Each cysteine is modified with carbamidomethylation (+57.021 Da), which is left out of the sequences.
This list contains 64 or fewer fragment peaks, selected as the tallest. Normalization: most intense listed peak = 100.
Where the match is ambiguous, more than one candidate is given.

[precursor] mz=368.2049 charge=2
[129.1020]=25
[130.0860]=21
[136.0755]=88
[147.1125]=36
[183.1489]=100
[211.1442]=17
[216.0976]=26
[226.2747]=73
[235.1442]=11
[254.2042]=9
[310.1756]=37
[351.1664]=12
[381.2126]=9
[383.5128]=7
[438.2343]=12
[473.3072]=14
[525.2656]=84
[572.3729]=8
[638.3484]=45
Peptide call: PISGAYK
ID confidence: almost certain, 99%
Chemical formula: C34H54N8O10; Error: -1.4 ppm; Cleavages seen: 6 of 6; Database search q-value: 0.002; Observed mass: 734.395 Da; Residues whose order the peaks leave open: none
Labelled peaks: 183.1489 is a2+; 136.0755 is imm Y; 525.2656 is y5+; 638.3484 is y6+; 310.1756 is y2+; 147.1125 is y1+; 216.0976 is internal SGA; 129.1020 is y1-H2O+; 130.0860 is y1-NH3+; 211.1442 is b2+; 438.2343 is y4+; 381.2126 is y3+

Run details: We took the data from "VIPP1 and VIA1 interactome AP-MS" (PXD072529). Species listed for the study: Synechocystis sp. PCC 6803 and Chlamydomonas reinhardtii. Enzyme: trypsin. These are HCD spectra.